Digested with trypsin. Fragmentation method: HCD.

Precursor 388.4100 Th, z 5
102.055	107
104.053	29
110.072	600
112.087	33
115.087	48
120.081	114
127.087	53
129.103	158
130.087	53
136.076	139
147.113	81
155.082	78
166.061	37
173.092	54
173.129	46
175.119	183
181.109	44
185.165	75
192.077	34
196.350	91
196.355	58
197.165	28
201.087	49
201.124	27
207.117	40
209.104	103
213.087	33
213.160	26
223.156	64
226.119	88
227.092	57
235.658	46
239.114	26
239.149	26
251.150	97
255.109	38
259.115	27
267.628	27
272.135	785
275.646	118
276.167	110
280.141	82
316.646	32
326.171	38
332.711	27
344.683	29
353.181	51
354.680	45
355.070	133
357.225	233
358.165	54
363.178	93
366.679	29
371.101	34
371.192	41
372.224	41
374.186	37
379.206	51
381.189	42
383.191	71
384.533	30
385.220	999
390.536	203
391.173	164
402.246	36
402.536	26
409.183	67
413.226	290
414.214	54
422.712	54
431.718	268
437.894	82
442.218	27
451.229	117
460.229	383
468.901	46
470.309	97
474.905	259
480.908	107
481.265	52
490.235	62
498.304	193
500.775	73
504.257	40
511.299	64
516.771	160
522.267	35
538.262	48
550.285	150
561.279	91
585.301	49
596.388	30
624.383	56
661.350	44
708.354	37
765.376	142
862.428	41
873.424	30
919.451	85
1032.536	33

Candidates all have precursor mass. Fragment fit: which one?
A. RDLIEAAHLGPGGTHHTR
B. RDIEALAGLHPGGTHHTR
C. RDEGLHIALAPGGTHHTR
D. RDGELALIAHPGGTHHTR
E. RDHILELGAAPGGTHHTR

Select A (RDLIEAAHLGPGGTHHTR).

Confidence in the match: high, 99%
Assigned peaks: [(175.119, "y1"), (276.167, "y2"), (413.226, "y3"), (207.117, "y3²⁺"), (550.285, "y4"), (275.646, "y4²⁺"), (326.171, "y5²⁺"), (708.354, "y6"), (354.680, "y6²⁺"), (765.376, "y7"), (383.191, "y7²⁺"), (862.428, "y8"), (431.718, "y8²⁺"), (919.451, "y9"), (460.229, "y9²⁺"), (1032.536, "y10"), (516.771, "y10²⁺"), (585.301, "y11²⁺"), (390.536, "y11³⁺"), (414.214, "y12³⁺"), (437.894, "y13³⁺"), (480.908, "y14³⁺"), (272.135, "b2"), (385.220, "b3"), (498.304, "b4"), (374.186, "y7-H2O²⁺"), (422.712, "y8-H2O²⁺"), (255.109, "b2-NH3"), (357.225, "a3"), (470.309, "a4"), (127.087, "int(GP-CO)"), (155.082, "int(GP)"), (173.092, "int(EA-CO)"), (181.109, "int(AH-CO)"), (201.087, "int(EA)"), (209.104, "int(AH)"), (223.156, "int(HL-CO)"), (239.114, "int(TH)"), (251.150, "int(HL)"), (280.141, "int(AAH)"), (379.206, "int(AHLG)"), (409.183, "int(EAAH)"), (102.055, "E immonium"), (110.072, "H immonium"), (112.087, "R-NH3 immonium")]